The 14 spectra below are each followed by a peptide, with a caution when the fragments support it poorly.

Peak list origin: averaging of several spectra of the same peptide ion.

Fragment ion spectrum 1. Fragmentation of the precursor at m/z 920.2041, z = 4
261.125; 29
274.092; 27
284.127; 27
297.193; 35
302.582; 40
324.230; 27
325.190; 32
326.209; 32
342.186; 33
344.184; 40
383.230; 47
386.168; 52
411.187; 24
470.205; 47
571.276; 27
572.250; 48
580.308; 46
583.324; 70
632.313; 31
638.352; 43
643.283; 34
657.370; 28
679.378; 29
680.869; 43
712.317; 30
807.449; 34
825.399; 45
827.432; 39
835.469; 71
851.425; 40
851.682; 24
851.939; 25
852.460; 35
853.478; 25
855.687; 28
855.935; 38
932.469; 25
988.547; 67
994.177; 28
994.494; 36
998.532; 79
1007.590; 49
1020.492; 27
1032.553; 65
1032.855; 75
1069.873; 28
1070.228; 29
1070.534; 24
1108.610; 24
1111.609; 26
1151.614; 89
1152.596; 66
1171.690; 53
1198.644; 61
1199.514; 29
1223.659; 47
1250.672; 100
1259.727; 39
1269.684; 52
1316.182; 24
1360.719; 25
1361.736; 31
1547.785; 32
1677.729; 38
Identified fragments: y8 = 1007.590, y9 = 1108.610, y10 = 1223.659, y11 = 1360.719, y11++ = 680.869, y22++ = 1250.672, y23++ = 1316.182, y26+++ = 994.177, y28+++ = 1070.228, y30++++ = 855.687, b4 = 470.205, y30++++ M+1 = 855.935, y11 M+1 = 1361.736
Shortlist:
1. Q(pyro)FPNIDN(deam)AYMELGTNRADAVLHDTPNILYFIK	fair
2. Q(pyro)FPN(deam)IDNAYMELGTNRADAVLHDTPNILYFIK	speculative
Too few site-determining ions to place the modification firmly.

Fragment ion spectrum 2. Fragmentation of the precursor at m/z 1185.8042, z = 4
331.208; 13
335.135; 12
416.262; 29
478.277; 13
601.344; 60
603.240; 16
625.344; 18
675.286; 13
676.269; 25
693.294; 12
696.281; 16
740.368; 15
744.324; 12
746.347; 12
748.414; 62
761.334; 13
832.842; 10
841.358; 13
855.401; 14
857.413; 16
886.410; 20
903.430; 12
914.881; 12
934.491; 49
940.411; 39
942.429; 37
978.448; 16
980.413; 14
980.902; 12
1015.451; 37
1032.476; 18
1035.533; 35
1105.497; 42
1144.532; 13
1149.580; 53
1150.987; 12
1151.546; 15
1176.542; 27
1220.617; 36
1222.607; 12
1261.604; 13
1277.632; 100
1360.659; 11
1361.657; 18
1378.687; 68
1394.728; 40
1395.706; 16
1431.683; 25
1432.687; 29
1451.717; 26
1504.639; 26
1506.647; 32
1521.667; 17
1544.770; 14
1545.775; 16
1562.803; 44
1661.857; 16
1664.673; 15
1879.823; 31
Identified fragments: y4 = 416.262, y6 = 601.344, y7 = 748.414, y8 = 934.491, y9 = 1035.533, y10 = 1149.580, y11 = 1220.617, y12 = 1277.632, y13 = 1378.687, y15 = 1562.803, y16 = 1661.857, b6 = 693.294, b8 = 903.430, b9 = 1032.476, b13 = 1521.667, b13++ = 761.334, b14++ = 841.358, b15++ = 914.881, b16++ = 980.413, y13-H2O = 1360.659, y13-NH3 = 1361.657, y14-NH3 = 1432.687, y15-NH3 = 1545.775, b6-H2O = 675.286, b6-NH3 = 676.269, b8-NH3 = 886.410, b9-NH3 = 1015.451, b12-NH3++ = 696.281, b13-NH3 = 1504.639, b14-NH3 = 1664.673, b14-NH3++ = 832.842, b20-NH3++ = 1150.987, b16++ M+1 = 980.902
Shortlist:
1. QPEHSNPLEC(cam)DTLC(cam)FMGTTVVSGTAQAM(ox)VIATGANTWFGQLAGR	tentative
2. QPEHSNPLEC(cam)DTLC(cam)FM(ox)GTTVVSGTAQAMVIATGANTWFGQLAGR	speculative
Too few site-determining ions to place the modification firmly.

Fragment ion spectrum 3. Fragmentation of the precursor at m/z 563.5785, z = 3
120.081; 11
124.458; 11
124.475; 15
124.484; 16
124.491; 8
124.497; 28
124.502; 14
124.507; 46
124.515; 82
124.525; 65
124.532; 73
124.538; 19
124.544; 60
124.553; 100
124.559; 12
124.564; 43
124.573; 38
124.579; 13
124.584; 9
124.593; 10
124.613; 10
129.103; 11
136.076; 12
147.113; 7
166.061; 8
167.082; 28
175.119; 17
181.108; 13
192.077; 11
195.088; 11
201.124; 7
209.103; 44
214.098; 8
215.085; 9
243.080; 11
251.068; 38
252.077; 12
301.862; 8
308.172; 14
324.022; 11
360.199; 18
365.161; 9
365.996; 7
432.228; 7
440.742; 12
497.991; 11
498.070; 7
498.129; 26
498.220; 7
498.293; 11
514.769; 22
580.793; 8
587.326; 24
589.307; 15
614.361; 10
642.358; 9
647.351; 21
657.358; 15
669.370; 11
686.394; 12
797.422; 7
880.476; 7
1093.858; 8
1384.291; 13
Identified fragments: y1 = 175.119, y4 = 360.199, y6 = 587.326, y7 = 686.394, b2 = 243.080, y7-NH3 = 669.370, a2 = 215.085
Shortlist:
1. Q(pyro)MGNSEVGH(ph)VNLGAGR	good

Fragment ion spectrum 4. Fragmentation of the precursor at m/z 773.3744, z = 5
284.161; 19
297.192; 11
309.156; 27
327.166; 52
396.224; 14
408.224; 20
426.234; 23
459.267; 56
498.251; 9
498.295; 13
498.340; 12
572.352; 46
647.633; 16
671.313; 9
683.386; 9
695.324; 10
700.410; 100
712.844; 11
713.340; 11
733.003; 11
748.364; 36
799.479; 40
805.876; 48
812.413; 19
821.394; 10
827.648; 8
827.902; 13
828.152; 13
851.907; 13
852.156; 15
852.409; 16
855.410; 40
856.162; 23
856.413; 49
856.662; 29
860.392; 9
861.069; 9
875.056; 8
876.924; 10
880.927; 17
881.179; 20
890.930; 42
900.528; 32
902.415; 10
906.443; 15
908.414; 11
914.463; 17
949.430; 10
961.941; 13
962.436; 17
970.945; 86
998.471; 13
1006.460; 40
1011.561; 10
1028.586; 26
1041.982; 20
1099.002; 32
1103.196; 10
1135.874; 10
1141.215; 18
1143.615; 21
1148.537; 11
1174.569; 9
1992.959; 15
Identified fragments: y4 = 459.267, y5 = 572.352, y6 = 700.410, y7 = 799.479, y8 = 900.528, y9 = 1028.586, y10 = 1143.615, b16++ = 852.409, y6-NH3 = 683.386, y9-NH3 = 1011.561
Shortlist:
1. PTT(ph)VNGGTVHFKGEVVN(deam)AAC(cam)AVDAGSVDQTVQLGQVR	speculative
2. PT(ph)TVNGGTVHFKGEVVN(deam)AAC(cam)AVDAGSVDQTVQLGQVR	speculative
3. PTTVNGGTVHFKGEVVN(deam)AAC(cam)AVDAGS(ph)VDQTVQLGQVR	speculative
4. PTTVNGGT(ph)VHFKGEVVN(deam)AAC(cam)AVDAGSVDQTVQLGQVR	speculative
Too few site-determining ions to place the modification firmly.

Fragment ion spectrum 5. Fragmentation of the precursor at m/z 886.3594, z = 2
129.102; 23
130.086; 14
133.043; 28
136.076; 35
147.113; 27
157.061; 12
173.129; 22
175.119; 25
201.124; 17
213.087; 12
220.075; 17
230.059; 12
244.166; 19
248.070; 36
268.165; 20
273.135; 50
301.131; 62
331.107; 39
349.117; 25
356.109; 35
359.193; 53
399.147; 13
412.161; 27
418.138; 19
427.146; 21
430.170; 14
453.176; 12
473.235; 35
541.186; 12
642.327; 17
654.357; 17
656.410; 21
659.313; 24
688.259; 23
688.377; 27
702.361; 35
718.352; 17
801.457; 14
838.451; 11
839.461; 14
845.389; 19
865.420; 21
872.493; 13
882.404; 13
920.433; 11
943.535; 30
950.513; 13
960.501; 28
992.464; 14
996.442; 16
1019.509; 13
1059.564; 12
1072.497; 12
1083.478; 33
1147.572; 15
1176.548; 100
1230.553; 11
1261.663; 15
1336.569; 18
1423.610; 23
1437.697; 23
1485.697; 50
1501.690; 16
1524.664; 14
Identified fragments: y1 = 147.113, y8 = 882.404, y9 = 996.442, y10 = 1083.478, y11 = 1230.553, b3 = 356.109, b4 = 427.146, y1-H2O = 129.102, y1-NH3 = 130.086, a2 = 213.087, a4 = 399.147
Shortlist:
1. Q(pyro)EDAN(deam)FSNN(deam)AMAEAFK	good
2. Q(pyro)EDAN(deam)FSN(deam)NAMAEAFK	speculative
Too few site-determining ions to place the modification firmly.

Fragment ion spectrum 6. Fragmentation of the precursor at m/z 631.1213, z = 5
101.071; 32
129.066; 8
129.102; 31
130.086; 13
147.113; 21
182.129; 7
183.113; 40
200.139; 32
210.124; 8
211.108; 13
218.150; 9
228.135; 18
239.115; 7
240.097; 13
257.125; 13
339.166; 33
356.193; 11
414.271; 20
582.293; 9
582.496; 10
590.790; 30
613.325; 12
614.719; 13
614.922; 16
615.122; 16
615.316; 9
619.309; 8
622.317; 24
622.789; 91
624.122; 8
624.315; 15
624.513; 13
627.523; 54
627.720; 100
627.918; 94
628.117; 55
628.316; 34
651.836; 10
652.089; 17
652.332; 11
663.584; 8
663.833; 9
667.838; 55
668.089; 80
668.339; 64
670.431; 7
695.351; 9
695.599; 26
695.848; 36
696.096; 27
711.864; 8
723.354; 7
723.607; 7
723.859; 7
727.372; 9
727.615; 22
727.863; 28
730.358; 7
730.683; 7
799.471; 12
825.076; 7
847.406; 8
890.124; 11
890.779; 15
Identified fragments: y1 = 147.113, y2 = 218.150, y4 = 414.271, y6 = 670.431, y7 = 799.471, y23+++ = 890.124, b2 = 228.135, b3 = 356.193, y1-H2O = 129.102, y1-NH3 = 130.086, b2-H2O = 210.124, b2-NH3 = 211.108, b3-NH3 = 339.166, a1 = 101.071, a2 = 200.139, parent-H2O^5 = 627.523, parent-NH3^5 = 627.720, parent-NH3^5 M+1 = 627.918, parent-NH3^5 M+2 = 628.117, parent-NH3^5 M+3 = 628.316
Shortlist:
1. QVQQPVMDRYQQHGM(ox)APLTQEQKPVAK	tentative
2. QVQQPVM(ox)DRYQQHGMAPLTQEQKPVAK	speculative
Too few site-determining ions to place the modification firmly.

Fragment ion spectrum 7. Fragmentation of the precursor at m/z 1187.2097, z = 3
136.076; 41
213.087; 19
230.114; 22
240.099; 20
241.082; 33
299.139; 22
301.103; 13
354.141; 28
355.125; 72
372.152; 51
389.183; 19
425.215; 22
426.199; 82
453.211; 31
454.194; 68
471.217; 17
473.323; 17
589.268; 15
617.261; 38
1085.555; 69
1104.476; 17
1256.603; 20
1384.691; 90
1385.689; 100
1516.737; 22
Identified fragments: y4 = 473.323, y10 = 1085.555, y13 = 1384.691, b2 = 241.082, b3 = 355.125, b4 = 454.194, b5 = 617.261, a2 = 213.087, a4 = 426.199, a5 = 589.268, internal LNEN = 471.217, immonium Y = 136.076, y13 M+1 = 1385.689
Shortlist:
1. Q(pyro)ENVYYYITTLNENYHM(ox)PAMPEGAEEGIRK	tentative

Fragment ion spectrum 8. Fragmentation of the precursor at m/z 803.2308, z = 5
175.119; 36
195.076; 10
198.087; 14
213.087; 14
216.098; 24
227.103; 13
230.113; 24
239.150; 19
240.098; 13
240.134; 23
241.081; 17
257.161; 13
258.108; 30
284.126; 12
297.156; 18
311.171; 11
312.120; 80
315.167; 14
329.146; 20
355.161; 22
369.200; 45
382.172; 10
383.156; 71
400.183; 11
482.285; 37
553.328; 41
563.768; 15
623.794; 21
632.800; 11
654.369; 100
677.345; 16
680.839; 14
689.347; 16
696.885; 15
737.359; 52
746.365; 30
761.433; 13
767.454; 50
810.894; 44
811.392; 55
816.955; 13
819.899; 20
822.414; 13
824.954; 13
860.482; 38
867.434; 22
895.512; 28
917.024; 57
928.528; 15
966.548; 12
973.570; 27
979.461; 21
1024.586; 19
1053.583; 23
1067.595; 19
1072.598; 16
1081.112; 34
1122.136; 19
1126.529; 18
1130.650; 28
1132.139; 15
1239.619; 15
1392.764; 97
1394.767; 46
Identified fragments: y1 = 175.119, y3 = 369.200, y4 = 482.285, y6 = 654.369, y7 = 767.454, y8 = 895.512, y9 = 966.548, y10 = 1053.583, y13 = 1392.764, y13++ = 696.885, y16++ = 860.482, y17++ = 917.024, y18++ = 973.570, y20++ = 1081.112, y21++ = 1130.650, b2 = 258.108, b3 = 329.146, b4 = 400.183, b14++ = 632.800, b15++ = 689.347, y20-NH3++ = 1072.598, y21-NH3++ = 1122.136, b2-H2O = 240.098, b2-NH3 = 241.081, b3-NH3 = 312.120, b4-H2O = 382.172, b4-NH3 = 383.156, b10-H2O = 822.414, b14-H2O++ = 623.794, b17-H2O++ = 811.392, a2 = 230.113, internal NT-H2O = 198.087, internal NT = 216.098, internal PE = 227.103, internal QK = 257.161, internal VNT-H2O = 297.156, internal VNT = 315.167
Shortlist:
1. QEAALGAGAAHSEALN(deam)FIVNTILAQKPELSAQLTAIGHR	fair
2. QEAALGAGAAHSEALNFIVN(deam)TILAQKPELSAQLTAIGHR	speculative
Too few site-determining ions to place the modification firmly.

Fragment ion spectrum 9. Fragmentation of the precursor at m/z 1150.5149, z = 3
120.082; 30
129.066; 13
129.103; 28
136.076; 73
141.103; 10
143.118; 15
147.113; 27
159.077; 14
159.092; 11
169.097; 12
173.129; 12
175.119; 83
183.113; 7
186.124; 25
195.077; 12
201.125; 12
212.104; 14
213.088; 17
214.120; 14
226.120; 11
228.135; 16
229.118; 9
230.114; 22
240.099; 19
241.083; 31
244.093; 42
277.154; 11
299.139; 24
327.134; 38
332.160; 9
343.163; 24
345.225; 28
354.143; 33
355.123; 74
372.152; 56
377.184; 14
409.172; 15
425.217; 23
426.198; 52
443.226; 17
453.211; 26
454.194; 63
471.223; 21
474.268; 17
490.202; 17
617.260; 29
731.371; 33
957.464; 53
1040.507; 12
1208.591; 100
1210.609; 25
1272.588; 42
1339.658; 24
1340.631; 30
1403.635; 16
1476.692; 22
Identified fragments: y1 = 175.119, y3 = 345.225, y4 = 474.268, y7 = 731.371, y9 = 957.464, y12 = 1272.588, y13 = 1403.635, b3 = 372.152, b4 = 471.223, y10-CH4SO = 1040.507, y12-CH4SO = 1208.591, y14-CH4SO = 1476.692, b2-H2O = 240.099, b2-NH3 = 241.083, b3-H2O = 354.143, b3-NH3 = 355.123, b4-H2O = 453.211, b4-NH3 = 454.194, b5-NH3 = 617.260, a2 = 230.114, a4 = 443.226, internal GA = 129.066, internal PA-CO = 141.103, internal PA = 169.097, internal NV-CO = 186.124, internal NV = 214.120, internal LN = 228.135, internal EN = 244.093, internal YI = 277.154, internal YY-CO = 299.139, internal YY = 327.134, internal ENV = 343.163, internal NVY = 377.184, internal VYY = 426.198, internal YYY = 490.202, immonium Y = 136.076
Shortlist:
1. QENVYYYITTLNEN(deam)YHMPAM(ox)PEGAEEGIR	tentative
2. QENVYYYITTLN(deam)ENYHMPAM(ox)PEGAEEGIR	tentative
Too few site-determining ions to place the modification firmly.

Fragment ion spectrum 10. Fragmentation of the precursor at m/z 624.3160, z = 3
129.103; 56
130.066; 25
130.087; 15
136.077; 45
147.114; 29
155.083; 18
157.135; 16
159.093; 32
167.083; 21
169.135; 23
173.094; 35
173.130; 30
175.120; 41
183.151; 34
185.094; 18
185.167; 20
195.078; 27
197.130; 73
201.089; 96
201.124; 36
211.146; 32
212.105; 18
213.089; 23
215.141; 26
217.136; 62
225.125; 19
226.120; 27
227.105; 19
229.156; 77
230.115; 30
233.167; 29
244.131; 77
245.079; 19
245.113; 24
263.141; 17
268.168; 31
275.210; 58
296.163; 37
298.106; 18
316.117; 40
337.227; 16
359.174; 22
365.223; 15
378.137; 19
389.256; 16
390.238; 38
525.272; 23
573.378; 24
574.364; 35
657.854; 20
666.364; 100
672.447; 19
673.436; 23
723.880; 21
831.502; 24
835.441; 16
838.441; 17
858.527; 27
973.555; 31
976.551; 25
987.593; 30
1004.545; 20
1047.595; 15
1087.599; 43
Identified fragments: y1 = 147.114, y2 = 275.210, y3 = 389.256, y5 = 573.378, y6 = 672.447, y7 = 858.527, y8 = 973.555, y9 = 1087.599, y11++ = 666.364, y12++ = 723.880, b2 = 225.125, b3 = 296.163, y1-H2O = 129.103, y1-NH3 = 130.087, y11-NH3++ = 657.854, a2 = 197.130, a3 = 268.168, internal AED-H2O = 298.106, internal AED = 316.117, internal PFN = 359.174, immonium W = 159.093
Shortlist:
1. Q(pyro)LAEDPFNN(deam)WVALNKK	tentative
2. Q(pyro)LAEDPFNNWVALN(deam)KK	speculative
3. Q(pyro)LAEDPFN(deam)NWVALNKK	speculative
Too few site-determining ions to place the modification firmly.

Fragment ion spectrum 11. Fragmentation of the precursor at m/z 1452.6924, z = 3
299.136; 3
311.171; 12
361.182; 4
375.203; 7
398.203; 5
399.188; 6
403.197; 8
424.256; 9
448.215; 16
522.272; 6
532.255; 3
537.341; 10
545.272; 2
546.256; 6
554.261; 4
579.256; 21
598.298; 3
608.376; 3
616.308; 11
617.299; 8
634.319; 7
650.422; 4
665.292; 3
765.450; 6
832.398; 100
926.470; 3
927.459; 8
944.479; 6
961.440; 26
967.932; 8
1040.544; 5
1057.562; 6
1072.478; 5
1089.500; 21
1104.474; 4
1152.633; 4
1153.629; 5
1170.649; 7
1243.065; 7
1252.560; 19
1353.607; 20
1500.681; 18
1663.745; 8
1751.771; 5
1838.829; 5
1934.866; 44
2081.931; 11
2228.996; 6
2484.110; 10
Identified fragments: y3 = 361.182, y4 = 448.215, y5 = 579.256, y8 = 832.398, y9 = 961.440, y10 = 1089.500, y11 = 1252.560, y12 = 1353.607, y13 = 1500.681, y14 = 1663.745, y17 = 1934.866, y17++ = 967.932, y18 = 2081.931, y19 = 2228.996, y22 = 2484.110, b6 = 634.319, b9 = 944.479, b10 = 1057.562, b11 = 1170.649, y10-NH3 = 1072.478, b3-H2O = 299.136, b4-H2O = 398.203, b4-NH3 = 399.188, b5-NH3 = 546.256, b6-H2O = 616.308, b6-NH3 = 617.299, b9-H2O = 926.470, b9-NH3 = 927.459, b10-NH3 = 1040.544, b11-H2O = 1152.633, b11-NH3 = 1153.629, internal PNV = 311.171, internal PSAF = 403.197, internal PNVL = 424.256, internal PNVLI = 537.341, internal PNVLIL = 650.422
Shortlist:
1. QTSVFAPNVLILDQNMTPSAFFPSSYFTYQEPGVMSADR	good

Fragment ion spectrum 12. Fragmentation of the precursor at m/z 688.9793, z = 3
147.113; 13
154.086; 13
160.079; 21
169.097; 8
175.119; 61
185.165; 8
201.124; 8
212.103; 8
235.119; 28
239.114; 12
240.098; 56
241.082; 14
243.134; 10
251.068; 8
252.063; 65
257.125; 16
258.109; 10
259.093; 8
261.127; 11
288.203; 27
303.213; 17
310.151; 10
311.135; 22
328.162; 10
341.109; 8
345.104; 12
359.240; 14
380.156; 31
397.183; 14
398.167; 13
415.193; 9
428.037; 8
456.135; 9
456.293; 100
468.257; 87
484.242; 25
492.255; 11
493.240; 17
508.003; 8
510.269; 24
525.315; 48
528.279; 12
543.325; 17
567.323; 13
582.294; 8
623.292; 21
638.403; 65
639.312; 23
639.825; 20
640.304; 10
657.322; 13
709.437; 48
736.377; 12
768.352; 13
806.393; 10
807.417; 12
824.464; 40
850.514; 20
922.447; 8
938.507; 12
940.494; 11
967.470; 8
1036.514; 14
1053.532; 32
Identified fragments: y1 = 175.119, y2 = 288.203, y3 = 359.240, y4 = 456.293, y5 = 623.292, y6 = 736.377, y7 = 807.417, y8 = 922.447, b2 = 257.125, b3 = 328.162, b4 = 415.193, b5 = 528.279, b6 = 657.322, y5-H3PO4 = 525.315, y6-H3PO4 = 638.403, y7-H3PO4 = 709.437, y8-H3PO4 = 824.464, y9-H3PO4 = 938.507, y10-H3PO4 = 1053.532, b2-H2O = 239.114, b2-NH3 = 240.098, b3-H2O = 310.151, b3-NH3 = 311.135, b4-H2O = 397.183, b4-NH3 = 398.167, b5-H2O = 510.269, b6-H2O = 639.312, b7-H2O = 768.352, internal PA = 169.097, internal SL = 201.124, internal EE-H2O = 241.082, internal LE = 243.134, internal EQ = 258.109, internal EE = 259.093, internal N(deam)ND = 345.104, b6-H2O M+1 = 640.304
Shortlist:
1. QQASLEEQN(deam)NDALS(ph)PAIR	good
2. QQASLEEQNN(deam)DALS(ph)PAIR	speculative
Too few site-determining ions to place the modification firmly.

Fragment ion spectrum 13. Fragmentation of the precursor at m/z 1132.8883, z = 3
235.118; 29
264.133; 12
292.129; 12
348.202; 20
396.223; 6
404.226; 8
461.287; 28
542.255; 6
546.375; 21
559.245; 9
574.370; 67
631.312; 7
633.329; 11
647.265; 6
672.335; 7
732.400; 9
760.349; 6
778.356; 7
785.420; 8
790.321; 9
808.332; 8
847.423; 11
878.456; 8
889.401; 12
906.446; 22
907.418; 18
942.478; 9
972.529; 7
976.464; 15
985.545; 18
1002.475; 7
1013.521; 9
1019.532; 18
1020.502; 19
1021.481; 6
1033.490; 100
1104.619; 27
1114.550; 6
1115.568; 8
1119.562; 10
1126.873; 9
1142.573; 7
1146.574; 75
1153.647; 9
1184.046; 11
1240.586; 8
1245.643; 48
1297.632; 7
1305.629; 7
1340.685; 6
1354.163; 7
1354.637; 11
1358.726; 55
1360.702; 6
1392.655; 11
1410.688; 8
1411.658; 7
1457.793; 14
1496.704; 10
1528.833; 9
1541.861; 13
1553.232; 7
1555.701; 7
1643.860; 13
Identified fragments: y8 = 942.478, y9 = 1013.521, y10 = 1142.573, y11 = 1305.629, y12 = 1392.655, y13 = 1555.701, y13++ = 778.356, y19++ = 1184.046, y20++ = 1240.586, y22++ = 1354.163, y23++ = 1410.688, y25++ = 1496.704, y26++ = 1553.232, b2 = 292.129, b18-NH3++ = 1119.562, a2 = 264.133, parent-H2O+++ = 1126.873
Shortlist:
1. QYITALNIIHYMHDKYSYEASLMALHDR	good

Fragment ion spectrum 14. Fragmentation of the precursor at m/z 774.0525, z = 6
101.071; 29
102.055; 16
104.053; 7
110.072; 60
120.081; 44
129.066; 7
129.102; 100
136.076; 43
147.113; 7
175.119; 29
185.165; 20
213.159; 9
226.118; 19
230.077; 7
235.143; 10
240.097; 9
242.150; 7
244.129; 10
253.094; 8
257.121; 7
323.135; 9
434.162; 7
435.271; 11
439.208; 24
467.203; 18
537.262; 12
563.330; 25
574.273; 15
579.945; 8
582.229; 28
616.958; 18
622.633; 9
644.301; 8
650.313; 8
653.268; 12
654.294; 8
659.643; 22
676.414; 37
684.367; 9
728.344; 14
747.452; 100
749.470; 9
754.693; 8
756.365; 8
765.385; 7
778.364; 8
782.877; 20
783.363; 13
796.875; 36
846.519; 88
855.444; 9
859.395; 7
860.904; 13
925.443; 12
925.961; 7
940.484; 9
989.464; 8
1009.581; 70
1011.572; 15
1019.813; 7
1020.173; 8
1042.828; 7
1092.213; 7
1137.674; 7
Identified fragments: y1 = 175.119, y3 = 435.271, y4 = 563.330, y5 = 676.414, y6 = 747.452, y7 = 846.519, y8 = 1009.581, y9 = 1137.674, y11++ = 684.367, y22+++ = 855.444, b4 = 467.203, b5 = 582.229, b6 = 653.268, b11++ = 644.301, b13++ = 728.344, b14++ = 796.875, b15++ = 860.904, b15+++ = 574.273, b16+++ = 616.958, b17+++ = 659.643, b20+++ = 754.693, a4 = 439.208, internal LQ = 242.150, internal DK = 244.129, internal HD = 253.094, internal QQ = 257.121, immonium Q = 101.071, immonium E = 102.055, immonium M = 104.053, immonium H = 110.072, immonium F = 120.081, immonium Y = 136.076
Shortlist:
1. Q(pyro)AFHDASFMLRPAHQQQVADILRDPEASEN(deam)DKYVALQFLR	firm

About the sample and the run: This one is from Escherichia coli. Ions fragmented via HCD.